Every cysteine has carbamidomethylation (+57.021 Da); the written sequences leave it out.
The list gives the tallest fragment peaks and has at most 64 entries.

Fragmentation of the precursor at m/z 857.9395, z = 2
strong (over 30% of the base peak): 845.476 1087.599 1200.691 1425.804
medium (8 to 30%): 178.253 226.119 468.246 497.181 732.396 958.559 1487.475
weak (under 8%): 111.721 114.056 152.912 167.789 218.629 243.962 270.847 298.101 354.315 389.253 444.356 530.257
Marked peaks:
* 226.119 = int(PQ)
* 468.246 = int(PQLE)
* 497.181 = b4-18
* 732.396 = y6
* 845.476 = y7
* 958.559 = y8
* 1087.599 = y9
* 1200.691 = y10
* 1425.804 = y12
ID: ECPQLELLDLAFTR[+10.0083] 0.90
Calculated monoisotopic mass: 1713.8635 Da
Precursor mass error: +0.5 ppm
Cleavages seen: 6 of 13
Organism: Homo sapiens
Neutral mass: 1713.864 Da
Stretches of unproven order: E1-C2, P3-Q4, D9-R14

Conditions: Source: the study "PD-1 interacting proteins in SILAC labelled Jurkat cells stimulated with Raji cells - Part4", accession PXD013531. Source species: Homo sapiens. Sample details: strain: Jurkat T cells with heavy-labelled Raji B cells; material: PD-1-OST affinity-purified complexes from cell lysate; extract: Strep-Tactin affinity purification. The digest was prepared with trypsin. Instrument: Orbitrap Fusion Lumos. Processing: isotope clusters collapsed and converted to charge 1; other peaks left as measured.